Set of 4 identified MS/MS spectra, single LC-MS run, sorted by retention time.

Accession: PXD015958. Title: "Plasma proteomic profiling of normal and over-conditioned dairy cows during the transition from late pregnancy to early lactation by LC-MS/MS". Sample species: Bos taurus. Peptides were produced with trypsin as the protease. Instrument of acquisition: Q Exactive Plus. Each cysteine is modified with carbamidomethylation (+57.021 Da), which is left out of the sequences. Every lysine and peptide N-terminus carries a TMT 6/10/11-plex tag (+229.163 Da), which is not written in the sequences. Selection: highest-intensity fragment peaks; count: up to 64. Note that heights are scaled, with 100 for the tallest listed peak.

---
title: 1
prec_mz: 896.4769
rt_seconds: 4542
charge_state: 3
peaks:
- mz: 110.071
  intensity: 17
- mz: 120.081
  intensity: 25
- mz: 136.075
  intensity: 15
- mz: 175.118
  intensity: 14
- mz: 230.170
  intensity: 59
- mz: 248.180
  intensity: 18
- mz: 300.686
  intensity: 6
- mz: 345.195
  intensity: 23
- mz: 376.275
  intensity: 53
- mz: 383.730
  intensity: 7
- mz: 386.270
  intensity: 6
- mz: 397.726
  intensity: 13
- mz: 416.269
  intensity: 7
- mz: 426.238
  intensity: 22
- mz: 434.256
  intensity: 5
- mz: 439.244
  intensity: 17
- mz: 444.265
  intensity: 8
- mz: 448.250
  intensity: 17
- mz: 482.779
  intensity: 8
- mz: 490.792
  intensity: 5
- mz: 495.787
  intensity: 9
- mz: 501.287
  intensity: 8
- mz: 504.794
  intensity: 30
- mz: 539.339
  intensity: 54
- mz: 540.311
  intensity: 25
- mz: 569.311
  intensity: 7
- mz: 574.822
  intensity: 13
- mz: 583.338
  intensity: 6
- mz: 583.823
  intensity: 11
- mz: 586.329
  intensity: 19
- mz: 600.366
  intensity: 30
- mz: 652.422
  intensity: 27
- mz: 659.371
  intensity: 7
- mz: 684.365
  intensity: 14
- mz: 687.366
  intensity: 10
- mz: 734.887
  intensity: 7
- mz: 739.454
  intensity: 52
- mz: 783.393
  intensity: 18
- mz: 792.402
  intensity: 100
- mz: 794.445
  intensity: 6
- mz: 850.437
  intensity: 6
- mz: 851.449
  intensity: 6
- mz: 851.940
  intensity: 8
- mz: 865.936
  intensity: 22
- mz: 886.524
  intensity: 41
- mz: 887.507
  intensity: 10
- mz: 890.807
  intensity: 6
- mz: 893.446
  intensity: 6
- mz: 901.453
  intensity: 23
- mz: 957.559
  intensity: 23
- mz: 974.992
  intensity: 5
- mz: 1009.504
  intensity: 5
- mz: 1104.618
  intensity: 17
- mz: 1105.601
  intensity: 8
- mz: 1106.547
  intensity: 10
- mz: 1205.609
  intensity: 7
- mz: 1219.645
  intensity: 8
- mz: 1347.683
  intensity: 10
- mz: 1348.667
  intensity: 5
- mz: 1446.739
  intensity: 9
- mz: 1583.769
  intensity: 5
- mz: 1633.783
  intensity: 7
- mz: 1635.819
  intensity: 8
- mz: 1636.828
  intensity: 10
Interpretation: RVDGHTLASSNTDFAFSLYK, probability 99%
Peak identities:
| m/z | ion |
|---|---|
| 376.275 | y1+ +K |
| 539.339 | y2+ +Y |
| 652.422 | y3+ +L |
| 739.454 | y4+ +S |
| 886.524 | y5+ +F |
| 957.559 | y6+ +A |
| 1104.618 | y7+ +F |
| 1219.645 | y8+ +D |
| 386.270 | b1+ +R |
| 600.366 | b3+ +VD |
| 300.686 | b3++ |
| 794.445 | b5+ +GH |
| 397.726 | b5++ |
| 448.250 | b6++ +T |
| 504.794 | b7++ +L |
| 540.311 | b8++ +A |
| 583.823 | b9++ +S |
| 684.365 | b11++ +SN |
| 734.887 | b12++ +T |
| 792.402 | b13++ +D |
| 865.936 | b14++ +F |
| 901.453 | b15++ +A |
| 974.992 | b16++ +F |
| 583.338 | b3-NH3+ |
| 439.244 | b6-H2O++ |
| 495.787 | b7-H2O++ |
| 574.822 | b9-H2O++ |
| 783.393 | b13-H2O++ |
| 1009.504 | b17-H2O++ |
| 890.807 | prec-NH3+++ |
| 110.071 | imm(H) |
| 120.081 | imm(F) |
| 136.075 | imm(Y) |
| 230.170 | tag ion |

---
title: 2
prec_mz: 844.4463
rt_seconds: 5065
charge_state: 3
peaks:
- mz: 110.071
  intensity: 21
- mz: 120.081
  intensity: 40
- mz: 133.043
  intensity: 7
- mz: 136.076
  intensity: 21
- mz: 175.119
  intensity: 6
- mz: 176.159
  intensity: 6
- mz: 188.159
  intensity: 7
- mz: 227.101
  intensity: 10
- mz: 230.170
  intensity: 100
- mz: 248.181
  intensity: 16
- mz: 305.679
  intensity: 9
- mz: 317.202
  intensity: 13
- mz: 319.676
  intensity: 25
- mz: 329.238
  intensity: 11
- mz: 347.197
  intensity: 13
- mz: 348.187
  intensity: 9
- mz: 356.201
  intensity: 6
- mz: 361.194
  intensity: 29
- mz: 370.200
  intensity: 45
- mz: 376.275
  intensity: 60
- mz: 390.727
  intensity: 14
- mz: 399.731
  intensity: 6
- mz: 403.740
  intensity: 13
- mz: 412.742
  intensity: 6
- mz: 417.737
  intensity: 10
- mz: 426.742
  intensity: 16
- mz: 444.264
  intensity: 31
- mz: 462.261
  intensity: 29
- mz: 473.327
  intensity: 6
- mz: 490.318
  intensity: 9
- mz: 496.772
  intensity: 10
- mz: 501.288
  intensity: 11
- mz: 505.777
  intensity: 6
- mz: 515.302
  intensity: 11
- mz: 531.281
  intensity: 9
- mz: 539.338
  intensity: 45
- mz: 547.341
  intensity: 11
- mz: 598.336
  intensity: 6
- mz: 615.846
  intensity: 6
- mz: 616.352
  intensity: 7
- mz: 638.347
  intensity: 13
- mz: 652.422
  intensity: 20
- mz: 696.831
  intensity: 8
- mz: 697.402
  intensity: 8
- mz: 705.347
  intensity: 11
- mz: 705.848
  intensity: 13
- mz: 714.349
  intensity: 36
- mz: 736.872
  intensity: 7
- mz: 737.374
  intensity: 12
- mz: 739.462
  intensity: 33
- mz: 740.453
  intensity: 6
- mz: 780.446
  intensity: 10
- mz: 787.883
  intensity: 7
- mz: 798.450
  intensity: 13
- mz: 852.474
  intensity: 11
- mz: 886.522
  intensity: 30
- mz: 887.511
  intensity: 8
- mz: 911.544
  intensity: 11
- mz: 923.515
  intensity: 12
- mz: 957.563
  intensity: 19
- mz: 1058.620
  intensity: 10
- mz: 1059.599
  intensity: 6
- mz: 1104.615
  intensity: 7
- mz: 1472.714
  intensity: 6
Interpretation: VDGHTLASSNTDFAFSLYK, probability 99%
Peak identities:
| m/z | ion |
|---|---|
| 376.275 | y1+ +K |
| 539.338 | y2+ +Y |
| 652.422 | y3+ +L |
| 739.462 | y4+ +S |
| 886.522 | y5+ +F |
| 957.563 | y6+ +A |
| 329.238 | b1+ +V |
| 444.264 | b2+ +D |
| 501.288 | b3+ +G |
| 638.347 | b4+ +H |
| 319.676 | b4++ |
| 370.200 | b5++ +T |
| 852.474 | b6+ +L |
| 426.742 | b6++ |
| 923.515 | b7+ +A |
| 462.261 | b7++ |
| 505.777 | b8++ +S |
| 714.349 | b12++ |
| 787.883 | b13++ +F |
| 361.194 | b5-H2O++ |
| 417.737 | b6-H2O++ |
| 496.772 | b8-H2O++ |
| 705.347 | b12-H2O++ |
| 110.071 | imm(H) |
| 120.081 | imm(F) |
| 136.076 | imm(Y) |
| 230.170 | tag ion |
| 705.848 | b12-H2O++ isotope |

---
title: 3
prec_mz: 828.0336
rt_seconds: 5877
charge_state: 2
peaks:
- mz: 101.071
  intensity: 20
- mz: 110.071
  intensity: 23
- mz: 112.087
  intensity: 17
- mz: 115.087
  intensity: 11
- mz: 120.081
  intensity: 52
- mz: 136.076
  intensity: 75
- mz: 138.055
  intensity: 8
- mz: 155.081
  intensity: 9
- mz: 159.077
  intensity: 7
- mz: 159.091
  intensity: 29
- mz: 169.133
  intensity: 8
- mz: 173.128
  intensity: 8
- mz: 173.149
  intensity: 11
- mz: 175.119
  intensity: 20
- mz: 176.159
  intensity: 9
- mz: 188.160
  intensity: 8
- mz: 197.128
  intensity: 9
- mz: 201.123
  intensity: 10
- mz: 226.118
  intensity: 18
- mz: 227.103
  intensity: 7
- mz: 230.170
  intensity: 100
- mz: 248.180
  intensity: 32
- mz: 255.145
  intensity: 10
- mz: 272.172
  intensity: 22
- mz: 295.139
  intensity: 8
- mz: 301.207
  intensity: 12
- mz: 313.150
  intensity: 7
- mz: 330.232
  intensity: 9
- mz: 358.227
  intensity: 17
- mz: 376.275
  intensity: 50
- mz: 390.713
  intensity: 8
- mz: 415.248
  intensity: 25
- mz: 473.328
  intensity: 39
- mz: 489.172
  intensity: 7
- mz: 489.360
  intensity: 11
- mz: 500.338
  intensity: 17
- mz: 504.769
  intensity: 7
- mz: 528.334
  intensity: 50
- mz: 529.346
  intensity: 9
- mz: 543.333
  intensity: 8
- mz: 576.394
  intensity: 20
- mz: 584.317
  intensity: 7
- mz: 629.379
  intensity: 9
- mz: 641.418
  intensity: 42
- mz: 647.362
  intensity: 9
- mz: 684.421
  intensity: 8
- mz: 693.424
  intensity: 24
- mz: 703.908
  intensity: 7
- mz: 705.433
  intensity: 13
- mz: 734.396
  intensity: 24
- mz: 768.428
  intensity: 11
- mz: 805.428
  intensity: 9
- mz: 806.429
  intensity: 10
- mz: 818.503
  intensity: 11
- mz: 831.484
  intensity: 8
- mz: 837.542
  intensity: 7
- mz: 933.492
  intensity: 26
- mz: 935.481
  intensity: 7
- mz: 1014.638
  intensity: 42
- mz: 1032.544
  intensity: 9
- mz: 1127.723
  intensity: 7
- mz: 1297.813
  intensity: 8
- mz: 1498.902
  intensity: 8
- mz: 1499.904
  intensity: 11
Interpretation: QGLLPVLESLK, probability 90%
Peak identities:
| m/z | ion |
|---|---|
| 376.275 | y1+ +K |
| 489.360 | y2+ +L |
| 576.394 | y3+ +S |
| 705.433 | y4+ +E |
| 1014.638 | y7+ +PVL |
| 1127.723 | y8+ +L |
| 358.227 | b1+ +Q |
| 415.248 | b2+ +G |
| 528.334 | b3+ +L |
| 641.418 | b4+ +L |
| 837.542 | b6+ +PV |
| 330.232 | a1+ |
| 500.338 | a3+ |
| 101.071 | imm(Q) |
| 230.170 | tag ion |

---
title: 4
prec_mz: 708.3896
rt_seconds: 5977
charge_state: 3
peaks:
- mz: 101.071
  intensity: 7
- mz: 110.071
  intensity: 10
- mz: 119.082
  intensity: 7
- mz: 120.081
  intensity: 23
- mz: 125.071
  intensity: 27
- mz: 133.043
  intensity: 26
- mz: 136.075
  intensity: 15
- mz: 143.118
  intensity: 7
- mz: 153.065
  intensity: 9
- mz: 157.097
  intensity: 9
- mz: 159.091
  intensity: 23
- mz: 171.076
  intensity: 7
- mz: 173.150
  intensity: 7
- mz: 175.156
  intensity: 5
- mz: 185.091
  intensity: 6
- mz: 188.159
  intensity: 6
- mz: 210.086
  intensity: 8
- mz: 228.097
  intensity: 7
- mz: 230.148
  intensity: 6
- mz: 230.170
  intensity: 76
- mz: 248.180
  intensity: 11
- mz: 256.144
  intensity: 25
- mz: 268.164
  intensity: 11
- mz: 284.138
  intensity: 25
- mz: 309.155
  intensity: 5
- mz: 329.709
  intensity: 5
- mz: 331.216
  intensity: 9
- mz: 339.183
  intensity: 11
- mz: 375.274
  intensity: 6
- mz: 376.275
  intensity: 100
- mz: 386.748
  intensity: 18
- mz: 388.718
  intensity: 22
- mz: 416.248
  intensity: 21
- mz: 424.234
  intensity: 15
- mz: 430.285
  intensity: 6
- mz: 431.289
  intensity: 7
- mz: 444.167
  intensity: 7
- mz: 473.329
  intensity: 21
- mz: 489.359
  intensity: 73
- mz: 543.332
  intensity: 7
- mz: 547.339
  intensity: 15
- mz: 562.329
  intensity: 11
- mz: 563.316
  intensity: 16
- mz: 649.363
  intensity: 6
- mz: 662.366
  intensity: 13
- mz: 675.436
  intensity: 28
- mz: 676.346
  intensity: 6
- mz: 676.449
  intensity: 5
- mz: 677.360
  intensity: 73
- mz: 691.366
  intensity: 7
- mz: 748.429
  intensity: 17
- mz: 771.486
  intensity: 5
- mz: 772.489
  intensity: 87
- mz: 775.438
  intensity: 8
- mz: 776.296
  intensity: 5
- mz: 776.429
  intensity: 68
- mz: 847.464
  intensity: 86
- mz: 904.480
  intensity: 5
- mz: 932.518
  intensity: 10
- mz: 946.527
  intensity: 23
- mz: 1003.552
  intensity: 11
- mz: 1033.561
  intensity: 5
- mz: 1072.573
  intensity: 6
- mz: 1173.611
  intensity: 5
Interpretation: WFNVAVGSTCPWLK, probability 99%
Peak identities:
| m/z | ion |
|---|---|
| 376.275 | y1+ +K |
| 489.359 | y2+ +L |
| 675.436 | y3+ +W |
| 772.489 | y4+ +P |
| 386.748 | y4++ |
| 932.518 | y5+ +C |
| 1033.561 | y6+ +T |
| 416.248 | b1+ +W |
| 563.316 | b2+ +F |
| 677.360 | b3+ +N |
| 776.429 | b4+ +V |
| 847.464 | b5+ +A |
| 946.527 | b6+ +V |
| 1003.552 | b7+ +G |
| 329.709 | y3-NH3++ |
| 1072.573 | b8-H2O+ |
| 1173.611 | b9-H2O+ |
| 649.363 | a3+ |
| 748.429 | a4+ |
| 157.097 | internal-VG |
| 256.144 | internal-PW-CO |
| 284.138 | internal-PW |
| 444.167 | internal-CPW |
| 120.081 | imm(F) |
| 133.043 | imm(C(cam)) |
| 159.091 | imm(W) |
| 230.170 | tag ion |